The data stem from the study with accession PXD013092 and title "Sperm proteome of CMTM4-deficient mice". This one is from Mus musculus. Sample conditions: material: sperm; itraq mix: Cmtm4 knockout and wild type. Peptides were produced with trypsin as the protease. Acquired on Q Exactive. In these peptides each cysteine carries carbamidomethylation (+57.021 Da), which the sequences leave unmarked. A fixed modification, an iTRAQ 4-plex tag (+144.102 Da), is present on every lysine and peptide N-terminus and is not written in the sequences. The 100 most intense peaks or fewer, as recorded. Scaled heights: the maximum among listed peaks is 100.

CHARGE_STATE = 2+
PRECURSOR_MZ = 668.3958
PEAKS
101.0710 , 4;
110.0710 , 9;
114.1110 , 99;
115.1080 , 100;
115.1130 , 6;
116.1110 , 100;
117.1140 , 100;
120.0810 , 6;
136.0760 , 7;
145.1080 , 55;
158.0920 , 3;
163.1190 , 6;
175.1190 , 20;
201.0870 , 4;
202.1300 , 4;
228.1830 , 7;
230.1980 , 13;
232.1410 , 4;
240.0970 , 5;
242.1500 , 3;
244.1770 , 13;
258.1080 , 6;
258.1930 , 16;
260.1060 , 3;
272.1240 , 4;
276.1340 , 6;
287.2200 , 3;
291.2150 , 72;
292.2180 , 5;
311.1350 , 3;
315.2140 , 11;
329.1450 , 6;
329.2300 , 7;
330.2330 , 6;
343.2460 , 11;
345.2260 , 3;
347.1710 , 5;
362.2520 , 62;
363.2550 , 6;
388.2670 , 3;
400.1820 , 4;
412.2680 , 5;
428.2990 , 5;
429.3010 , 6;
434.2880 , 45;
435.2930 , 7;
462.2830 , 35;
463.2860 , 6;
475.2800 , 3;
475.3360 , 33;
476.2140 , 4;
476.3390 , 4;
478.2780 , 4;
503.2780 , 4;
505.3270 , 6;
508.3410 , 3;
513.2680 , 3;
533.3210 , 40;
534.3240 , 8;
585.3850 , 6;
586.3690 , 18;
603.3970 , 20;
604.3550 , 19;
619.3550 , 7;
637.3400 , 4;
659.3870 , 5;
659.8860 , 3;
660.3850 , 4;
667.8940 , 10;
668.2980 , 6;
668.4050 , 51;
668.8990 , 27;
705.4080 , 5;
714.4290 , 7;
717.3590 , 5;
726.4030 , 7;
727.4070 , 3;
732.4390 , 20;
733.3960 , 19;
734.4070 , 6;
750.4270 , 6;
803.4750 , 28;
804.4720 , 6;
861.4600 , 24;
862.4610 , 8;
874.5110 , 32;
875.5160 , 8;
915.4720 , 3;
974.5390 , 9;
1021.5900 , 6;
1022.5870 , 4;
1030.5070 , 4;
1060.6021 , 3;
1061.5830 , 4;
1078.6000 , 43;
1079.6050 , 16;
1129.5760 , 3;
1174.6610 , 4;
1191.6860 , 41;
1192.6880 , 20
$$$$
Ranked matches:
  IGFAAEQLAK: confident, 99%
Mods: only the fixed ones; Formula: C56[13C]6H102N14[15N]2O16; Monoisotopic mass: 1334.7802 Da; Error: -2.3 ppm; Protein match: Dolichyl-diphosphooligosaccharide--protein glycosyltransferase subunit TUSC3 (Tusc3, Q8BTV1); Residues: 171-180; Precursor neutral mass: 1334.777 Da; Stretches of unproven order: none
Marked peaks:
m/z 291.22: y1
m/z 362.25: y2
m/z 475.34: y3
m/z 603.40: y4
m/z 732.44: y5
m/z 803.48: y6
m/z 874.51: y7
m/z 1021.59: y8
m/z 1078.60: y9
m/z 258.19: b1
m/z 315.21: b2
m/z 462.28: b3
m/z 533.32: b4
m/z 604.36: b5
m/z 733.40: b6
m/z 861.46: b7
m/z 974.54: b8
m/z 345.23: y2-NH3
m/z 585.39: y4-H2O
m/z 586.37: y4-NH3
m/z 714.43: y5-H2O
m/z 1061.58: y9-NH3
m/z 230.20: a1
m/z 287.22: a2
m/z 434.29: a3
m/z 505.33: a4
m/z 705.41: a6
m/z 659.39: precursor-H2O^2
m/z 201.09: int. AE
m/z 240.10: int. EQ-H2O
m/z 242.15: int. QL
m/z 258.11: int. EQ
m/z 272.12: int. AAE
m/z 276.13: int. GFA
m/z 311.14: int. AEQ-H2O
m/z 329.15: int. AEQ
m/z 347.17: int. GFAA
m/z 400.18: int. AAEQ
m/z 101.07: imm. Q
m/z 120.08: imm. F
m/z 145.11: cleaved tag
m/z 114.11: reporter
m/z 115.11: reporter
m/z 115.11: reporter
m/z 116.11: reporter
m/z 117.11: reporter
m/z 292.22: y1+i
m/z 363.26: y2+i
m/z 435.29: a3+i
m/z 463.29: b3+i
m/z 476.34: y3+i
m/z 534.32: b4+i
m/z 659.89: precursor-H2O^2+i
m/z 660.39: precursor-H2O^2+2i
m/z 804.47: y6+i
m/z 862.46: b7+i
m/z 875.52: y7+i
m/z 1022.59: y8+i
m/z 1079.61: y9+i